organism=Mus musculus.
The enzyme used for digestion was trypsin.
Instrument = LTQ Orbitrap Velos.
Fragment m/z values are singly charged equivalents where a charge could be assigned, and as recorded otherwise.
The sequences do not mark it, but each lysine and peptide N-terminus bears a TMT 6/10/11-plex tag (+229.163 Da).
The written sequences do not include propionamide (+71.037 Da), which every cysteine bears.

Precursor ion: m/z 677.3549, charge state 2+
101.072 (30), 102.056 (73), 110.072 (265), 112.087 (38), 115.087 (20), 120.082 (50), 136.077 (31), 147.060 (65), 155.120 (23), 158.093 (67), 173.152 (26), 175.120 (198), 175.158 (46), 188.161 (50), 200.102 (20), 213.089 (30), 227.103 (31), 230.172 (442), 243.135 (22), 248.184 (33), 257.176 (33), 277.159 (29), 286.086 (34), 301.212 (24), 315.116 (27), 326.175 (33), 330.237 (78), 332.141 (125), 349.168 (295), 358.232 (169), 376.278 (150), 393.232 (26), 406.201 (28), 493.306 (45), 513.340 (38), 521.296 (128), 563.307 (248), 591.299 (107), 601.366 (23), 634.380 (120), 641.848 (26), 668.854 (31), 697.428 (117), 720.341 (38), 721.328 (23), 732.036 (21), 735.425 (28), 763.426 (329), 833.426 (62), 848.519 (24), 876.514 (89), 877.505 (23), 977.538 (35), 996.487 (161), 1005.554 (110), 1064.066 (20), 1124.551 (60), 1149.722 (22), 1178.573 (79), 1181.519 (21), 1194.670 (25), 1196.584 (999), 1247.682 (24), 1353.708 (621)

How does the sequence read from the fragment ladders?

Converting the precursor at m/z 677.3549 (2+) to neutral mass gives 1352.695 Da.

Stepping through the y ions from the C-terminus, beginning from water plus a proton (19.018):
y1 175.120: +156.102 = R
y2 349.168: +174.048 = C(+71.04)
y4 591.299: +242.131 = a gap that may be E + L/I (this step gives no order)
y5 720.341: +129.042 = E
y6 833.426: +113.085 = L/I
y7 996.487: +163.061 = Y
The last y ion falls 357.22 short of MH+, which corresponds to Q with the terminal +229.16

b-ion series, N-terminus onward, starting at 1.007 (a proton):
b1 358.232: +357.225 = Q with the terminal +229.16
b2 521.296: +163.064 = Y
b3 634.380: +113.084 = L/I
b4 763.426: +129.046 = E
b5 876.514: +113.088 = L/I
b6 1005.554: +129.040 = E
Step from the last b ion to MH+ less water: 330.14 = a gap that may be C(+71.04) + R (this step gives no order)

So the match is QYLELECR, and its mass works out to 1352.696 Da. The ladders do not distinguish L from I.

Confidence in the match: high
Peak identities: imm. Q at 101.072, imm. E at 102.056, imm. R-NH3 at 112.087, imm. Y at 136.077, y1-NH3 at 158.093, y1 at 175.120, whole tag at 230.172, a1 at 330.237, y2-NH3 at 332.141, y2 at 349.168, b1 at 358.232, internal-YLE at 406.201, a2 at 493.306, b2 at 521.296, y4 at 591.299, b3 at 634.380, y5 at 720.341, a4 at 735.425, b4 at 763.426, y6 at 833.426, a5 at 848.519, b5 at 876.514, y7 at 996.487, b6 at 1005.554, prec at 1353.708